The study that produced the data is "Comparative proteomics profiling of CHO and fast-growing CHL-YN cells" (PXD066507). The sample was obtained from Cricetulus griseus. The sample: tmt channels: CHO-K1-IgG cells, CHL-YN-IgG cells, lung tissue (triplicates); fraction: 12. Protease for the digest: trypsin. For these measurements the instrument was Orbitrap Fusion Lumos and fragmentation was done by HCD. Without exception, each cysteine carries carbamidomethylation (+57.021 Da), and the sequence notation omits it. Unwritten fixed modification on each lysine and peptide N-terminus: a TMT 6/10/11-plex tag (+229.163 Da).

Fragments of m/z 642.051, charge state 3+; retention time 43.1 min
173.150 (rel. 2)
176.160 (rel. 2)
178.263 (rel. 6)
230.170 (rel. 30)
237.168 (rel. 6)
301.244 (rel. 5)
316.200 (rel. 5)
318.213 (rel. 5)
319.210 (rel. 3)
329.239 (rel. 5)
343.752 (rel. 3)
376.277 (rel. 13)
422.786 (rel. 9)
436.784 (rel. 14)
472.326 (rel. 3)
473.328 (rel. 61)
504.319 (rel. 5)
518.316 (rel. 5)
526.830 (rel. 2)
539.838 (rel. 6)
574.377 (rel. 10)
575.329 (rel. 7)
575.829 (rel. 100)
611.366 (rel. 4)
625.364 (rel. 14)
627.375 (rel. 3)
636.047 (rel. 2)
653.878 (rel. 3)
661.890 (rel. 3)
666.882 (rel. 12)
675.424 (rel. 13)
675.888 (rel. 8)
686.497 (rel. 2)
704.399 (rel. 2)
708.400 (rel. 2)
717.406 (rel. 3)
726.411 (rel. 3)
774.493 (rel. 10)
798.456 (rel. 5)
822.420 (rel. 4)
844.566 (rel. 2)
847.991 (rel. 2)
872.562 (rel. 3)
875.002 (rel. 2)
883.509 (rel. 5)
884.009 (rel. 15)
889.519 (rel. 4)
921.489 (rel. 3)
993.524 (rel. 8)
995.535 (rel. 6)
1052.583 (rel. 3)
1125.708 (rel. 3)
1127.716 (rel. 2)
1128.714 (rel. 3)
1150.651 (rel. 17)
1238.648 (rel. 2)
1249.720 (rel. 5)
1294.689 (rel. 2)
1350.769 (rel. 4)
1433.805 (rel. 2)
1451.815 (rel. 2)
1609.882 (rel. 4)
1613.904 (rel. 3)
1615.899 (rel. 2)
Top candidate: VKGEYDVTTPK - very strong
Calculated mass: 1923.1286 Da; Explained intensity: 72%; Bond coverage: 9 of 10; Observed mass: 1923.131 Da
Fragment ions: 575.829: b_6++, 473.328: y_2, 230.170: intact tag, 1150.651: b_6, 625.364: b_7++, 436.784: b_4++, 376.277: y_1, 675.424: y_4, 666.882: b_8-H2O++, 774.493: y_5, 574.377: y_3, 675.888: b_8++, 237.168: y_2++, 798.456: y_10++, 301.244: a_1, 329.239: b_1, 518.316: b_5++, 1249.720: b_7, 1350.769: b_8, 889.519: y_6, 872.562: b_4, 717.406: b_9-H2O++, 343.752: b_2++, 726.411: b_9++, 1052.583: y_7, 1451.815: b_9, 1238.648: y_9, 686.497: b_2, 636.047: precursor-H2O+++, 1433.805: b_9-H2O, 844.566: a_4